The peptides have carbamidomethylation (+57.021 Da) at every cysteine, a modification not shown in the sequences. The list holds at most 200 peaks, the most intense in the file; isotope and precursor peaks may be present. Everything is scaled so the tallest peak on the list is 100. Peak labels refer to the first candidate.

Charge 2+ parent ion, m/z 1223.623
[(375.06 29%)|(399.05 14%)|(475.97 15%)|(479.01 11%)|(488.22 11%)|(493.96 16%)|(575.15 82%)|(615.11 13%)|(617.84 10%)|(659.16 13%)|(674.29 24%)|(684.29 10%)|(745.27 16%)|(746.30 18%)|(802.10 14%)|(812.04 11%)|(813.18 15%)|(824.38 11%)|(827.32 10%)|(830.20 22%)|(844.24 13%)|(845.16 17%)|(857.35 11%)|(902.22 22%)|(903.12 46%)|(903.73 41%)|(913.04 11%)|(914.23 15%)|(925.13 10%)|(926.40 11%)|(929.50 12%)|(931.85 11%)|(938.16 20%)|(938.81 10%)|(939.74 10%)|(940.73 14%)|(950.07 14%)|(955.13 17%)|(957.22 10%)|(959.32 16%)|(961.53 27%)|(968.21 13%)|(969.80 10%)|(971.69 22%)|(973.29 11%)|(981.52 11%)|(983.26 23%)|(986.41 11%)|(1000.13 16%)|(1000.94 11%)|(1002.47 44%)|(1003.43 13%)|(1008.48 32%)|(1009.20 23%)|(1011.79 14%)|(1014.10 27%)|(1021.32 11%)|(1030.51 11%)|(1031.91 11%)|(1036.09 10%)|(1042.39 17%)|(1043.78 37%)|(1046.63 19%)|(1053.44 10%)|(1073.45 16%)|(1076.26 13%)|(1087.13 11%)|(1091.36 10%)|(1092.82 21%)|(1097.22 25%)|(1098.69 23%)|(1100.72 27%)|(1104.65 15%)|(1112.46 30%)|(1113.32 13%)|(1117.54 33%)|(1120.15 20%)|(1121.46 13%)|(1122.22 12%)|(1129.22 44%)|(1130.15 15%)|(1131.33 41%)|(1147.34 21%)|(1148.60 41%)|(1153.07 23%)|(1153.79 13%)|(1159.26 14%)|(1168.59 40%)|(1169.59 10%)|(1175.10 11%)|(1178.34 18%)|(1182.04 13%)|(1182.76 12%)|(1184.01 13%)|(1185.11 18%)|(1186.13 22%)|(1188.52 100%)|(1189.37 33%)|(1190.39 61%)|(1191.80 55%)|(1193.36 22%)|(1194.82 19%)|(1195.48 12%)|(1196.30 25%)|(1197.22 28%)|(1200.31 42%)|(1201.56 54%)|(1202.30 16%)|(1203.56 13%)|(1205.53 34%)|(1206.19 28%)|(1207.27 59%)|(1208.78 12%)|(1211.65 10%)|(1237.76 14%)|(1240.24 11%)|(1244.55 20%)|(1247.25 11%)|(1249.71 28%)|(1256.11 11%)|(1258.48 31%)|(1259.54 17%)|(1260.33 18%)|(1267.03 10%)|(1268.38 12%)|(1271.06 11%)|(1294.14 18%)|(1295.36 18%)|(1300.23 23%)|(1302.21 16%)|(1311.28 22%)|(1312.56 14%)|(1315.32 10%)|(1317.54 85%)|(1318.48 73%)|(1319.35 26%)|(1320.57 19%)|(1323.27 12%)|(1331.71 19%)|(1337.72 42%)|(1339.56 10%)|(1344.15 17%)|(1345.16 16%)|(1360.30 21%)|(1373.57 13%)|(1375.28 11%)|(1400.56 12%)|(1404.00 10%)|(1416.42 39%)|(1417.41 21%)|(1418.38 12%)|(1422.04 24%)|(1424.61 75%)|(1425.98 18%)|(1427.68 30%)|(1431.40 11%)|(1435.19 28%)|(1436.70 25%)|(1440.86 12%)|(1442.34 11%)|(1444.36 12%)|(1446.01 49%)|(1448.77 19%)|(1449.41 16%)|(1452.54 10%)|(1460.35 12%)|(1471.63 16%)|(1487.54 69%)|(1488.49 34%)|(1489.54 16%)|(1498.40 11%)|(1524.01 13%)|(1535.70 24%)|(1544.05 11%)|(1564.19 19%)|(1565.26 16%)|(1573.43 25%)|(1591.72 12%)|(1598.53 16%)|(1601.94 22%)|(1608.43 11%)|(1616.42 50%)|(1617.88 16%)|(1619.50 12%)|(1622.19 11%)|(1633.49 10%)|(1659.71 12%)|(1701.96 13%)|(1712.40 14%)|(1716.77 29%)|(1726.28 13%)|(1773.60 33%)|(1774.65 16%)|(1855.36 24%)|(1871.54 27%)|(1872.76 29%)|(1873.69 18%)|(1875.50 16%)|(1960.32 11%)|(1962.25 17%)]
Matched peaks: 375.06 is y3 +VEK, 488.22 is y4 +L, 575.15 is y5 +S, 745.27 is y7 +GI, 1002.47 is y9 +EQ, 1131.33 is y10 +E, 1188.52 is y11 +G, 1317.54 is y12 +E, 1416.42 is y13 +V, 1487.54 is y14 +A, 1616.42 is y15 +E, 1117.54 is y21(2+), 399.05 is b4, 674.29 is b6 +QF, 830.20 is b8 +GV, 959.32 is b9 +E, 1030.51 is b10 +A, 1129.22 is b11 +V, 1258.48 is b12 +E, 1315.32 is b13 +G, 1444.36 is b14 +E, 1573.43 is b15 +E, 813.18 is b8-17, 1003.43 is y9+i, 1130.15 is b11+i, 1189.37 is y11+i, 1259.54 is b12+i, 1318.48 is y12+i, 1417.41 is y13+i, 1488.49 is y14+i
Match: VLGEQFGVEAVEGEEQGISLVEK (prob. 99%)
Mods: none; Molecular formula: C107H172N26O39; Intensity explained: 24%; Precursor neutral mass: 2445.231 Da; Order taken from the database: V1-L2, G3-E4, Q5-F6, G7-V8, G17-I18, V21-K23

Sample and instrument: Enzyme: trypsin. The method of fragmentation was CID. Low-resolution MS/MS; allow 0.5 m/z on fragment masses.